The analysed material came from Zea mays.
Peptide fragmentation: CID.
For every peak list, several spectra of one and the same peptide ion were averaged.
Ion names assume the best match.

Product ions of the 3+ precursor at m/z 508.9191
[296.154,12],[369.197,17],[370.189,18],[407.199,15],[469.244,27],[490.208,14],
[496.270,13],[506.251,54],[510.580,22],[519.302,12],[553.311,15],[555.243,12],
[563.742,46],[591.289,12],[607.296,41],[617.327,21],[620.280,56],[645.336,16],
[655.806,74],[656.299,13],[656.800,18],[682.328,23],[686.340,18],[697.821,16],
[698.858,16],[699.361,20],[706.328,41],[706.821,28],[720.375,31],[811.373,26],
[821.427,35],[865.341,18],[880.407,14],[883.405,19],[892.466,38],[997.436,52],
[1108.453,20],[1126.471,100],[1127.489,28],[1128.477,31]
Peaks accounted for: y8-18(2+) at 490.21 | y9-17(2+) at 555.24 | y9(2+) at 563.74 | y10(2+) at 620.28 | y11(2+) at 655.81 | y11(2+) iso1 at 656.30 | y11(2+) iso2 at 656.80 | y5 at 682.33 | y12-17(2+) at 697.82 | y12(2+) at 706.33 | y12(2+) iso1 at 706.82 | y6 at 811.37 | y8 at 997.44 | y9-18 at 1108.45 | y9 at 1126.47 | y9 iso1 at 1127.49 | y9 iso2 at 1128.48
Leading candidate: LTAIEDAEYKEDK
Assignment confidence: very high, 99%
Also possible: none
Share of listed intensity explained: 54%